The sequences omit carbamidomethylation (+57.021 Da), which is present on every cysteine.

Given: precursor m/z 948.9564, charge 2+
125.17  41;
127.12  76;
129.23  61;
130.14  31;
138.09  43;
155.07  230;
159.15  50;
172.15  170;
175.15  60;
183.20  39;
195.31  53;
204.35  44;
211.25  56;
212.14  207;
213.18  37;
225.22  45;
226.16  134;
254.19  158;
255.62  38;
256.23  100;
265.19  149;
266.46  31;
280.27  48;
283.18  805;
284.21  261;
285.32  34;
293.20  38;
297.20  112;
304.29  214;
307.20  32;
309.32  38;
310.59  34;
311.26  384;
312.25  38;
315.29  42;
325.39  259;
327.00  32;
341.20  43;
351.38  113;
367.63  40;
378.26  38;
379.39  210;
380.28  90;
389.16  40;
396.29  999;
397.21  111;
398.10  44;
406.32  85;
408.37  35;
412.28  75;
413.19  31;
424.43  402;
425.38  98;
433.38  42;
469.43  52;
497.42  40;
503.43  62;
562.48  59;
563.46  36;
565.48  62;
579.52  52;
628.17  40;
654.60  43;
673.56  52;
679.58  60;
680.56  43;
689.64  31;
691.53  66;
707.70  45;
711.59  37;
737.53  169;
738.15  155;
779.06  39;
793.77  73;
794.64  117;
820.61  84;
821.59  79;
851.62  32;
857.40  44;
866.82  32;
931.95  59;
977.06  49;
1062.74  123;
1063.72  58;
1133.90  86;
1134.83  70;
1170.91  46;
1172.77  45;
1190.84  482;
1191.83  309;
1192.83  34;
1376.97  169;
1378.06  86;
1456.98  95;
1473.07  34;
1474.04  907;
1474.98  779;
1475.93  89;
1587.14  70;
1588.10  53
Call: GPGVLPWGALEEEEEER - secure
Modified residues: none | Elemental formula: C83H125N21O30 | Monoisotopic mass: 1895.8901 Da | Precursor error: +4.3 ppm | Explained intensity: 55% | Bond coverage: 14 of 16 | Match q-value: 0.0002 | Measured neutral mass: 1895.898 Da | Stretches of unproven order: G1-P2, L10-E11
Interpreted peaks: 396.29 -> a5 | 1474.04 -> y12 | 1474.98 -> y12 13C | 1190.84 -> y10 | 424.43 -> b5 | 311.26 -> b4 | 1191.83 -> y10 13C | 155.07 -> b2 | 304.29 -> y2 | 212.14 -> b3 | 737.53 -> y12++ | 1376.97 -> y11 | 1062.74 -> y8 | 425.38 -> b5 13C | 1378.06 -> y11 13C | 1133.90 -> y9 | 406.32 -> b5-H2O | 820.61 -> y6 | 127.12 -> a2 | 1134.83 -> y9 13C | 691.53 -> y5 | 503.43 -> b6-H2O | 679.58 -> a7 | 175.15 -> y1 | 562.48 -> y4 | 1063.72 -> y8 13C | 673.56 -> y5-H2O | 159.15 -> Imm-W | 707.70 -> b7 | 1172.77 -> y10-H2O | 433.38 -> y3 | 293.20 -> b4-H2O

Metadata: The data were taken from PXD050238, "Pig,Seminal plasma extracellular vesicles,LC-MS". The sample was obtained from Sus scrofa domesticus. Sample details: strain: Yorkshire; material: seminal plasma extracellular vesicles; extract: ultracentrifugation-isolated vesicles, urea lysis, FASP trypsin digest. Digested with trypsin. Instrument: Orbitrap Fusion; fragmentation: HCD. Fragments were measured at unit resolution, so match them within 0.5 m/z.